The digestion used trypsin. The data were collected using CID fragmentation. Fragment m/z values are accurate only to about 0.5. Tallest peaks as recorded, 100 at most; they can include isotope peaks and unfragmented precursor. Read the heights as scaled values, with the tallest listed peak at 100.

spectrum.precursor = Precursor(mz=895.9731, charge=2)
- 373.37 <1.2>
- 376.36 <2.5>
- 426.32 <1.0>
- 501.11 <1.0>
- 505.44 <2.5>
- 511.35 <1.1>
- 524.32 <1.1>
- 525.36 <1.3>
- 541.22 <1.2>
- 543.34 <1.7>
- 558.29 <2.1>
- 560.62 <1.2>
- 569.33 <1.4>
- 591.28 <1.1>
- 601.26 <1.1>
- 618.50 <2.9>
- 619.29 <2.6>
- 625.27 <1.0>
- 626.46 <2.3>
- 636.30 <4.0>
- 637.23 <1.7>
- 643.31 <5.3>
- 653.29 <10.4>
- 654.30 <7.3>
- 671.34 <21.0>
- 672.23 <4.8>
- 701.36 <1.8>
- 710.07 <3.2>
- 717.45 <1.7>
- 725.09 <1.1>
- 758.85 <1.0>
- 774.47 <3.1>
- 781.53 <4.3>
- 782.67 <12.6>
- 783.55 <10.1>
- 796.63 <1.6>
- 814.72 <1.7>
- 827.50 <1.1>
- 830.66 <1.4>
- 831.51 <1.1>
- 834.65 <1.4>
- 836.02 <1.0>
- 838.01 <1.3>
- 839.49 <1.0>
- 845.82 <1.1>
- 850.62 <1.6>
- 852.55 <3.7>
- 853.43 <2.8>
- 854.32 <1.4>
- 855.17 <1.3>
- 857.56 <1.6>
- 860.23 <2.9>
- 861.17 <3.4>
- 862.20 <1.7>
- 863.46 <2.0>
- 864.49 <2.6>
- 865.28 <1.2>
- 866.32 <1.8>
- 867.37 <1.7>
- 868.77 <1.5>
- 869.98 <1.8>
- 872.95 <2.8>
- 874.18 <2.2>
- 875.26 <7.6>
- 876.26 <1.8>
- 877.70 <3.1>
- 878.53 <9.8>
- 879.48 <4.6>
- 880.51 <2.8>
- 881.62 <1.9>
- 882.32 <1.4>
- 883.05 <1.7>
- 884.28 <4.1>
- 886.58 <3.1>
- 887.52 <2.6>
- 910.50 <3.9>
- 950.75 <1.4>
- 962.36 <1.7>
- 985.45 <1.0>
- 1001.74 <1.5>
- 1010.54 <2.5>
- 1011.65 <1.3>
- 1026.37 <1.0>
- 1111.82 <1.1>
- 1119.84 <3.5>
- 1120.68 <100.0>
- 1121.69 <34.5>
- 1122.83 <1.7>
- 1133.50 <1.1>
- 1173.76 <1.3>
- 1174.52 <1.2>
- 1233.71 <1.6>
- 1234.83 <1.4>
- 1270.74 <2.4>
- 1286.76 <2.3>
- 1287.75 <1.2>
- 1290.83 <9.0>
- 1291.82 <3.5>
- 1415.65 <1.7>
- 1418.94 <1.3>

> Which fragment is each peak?
y1 (376.36), y2 (505.44), y3 (618.50), y4 (781.53), y5 (910.50), y7 (1120.68), y9 (1290.83), y10^2 (710.07), y11^2 (774.47), b5 (558.29), b6 (671.34), b9 (1010.54), b11 (1286.76), b6-H2O (653.29), b8-H2O (863.46), b8-NH3 (864.49), a6 (643.31), b6 isotope (672.23), b9 isotope (1011.65), y7 isotope (1121.69), b11 isotope (1287.75), y9 isotope (1291.82)

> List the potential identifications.
NEEQGIPLEYLEK[TMT6plex]
Est. probability: 99%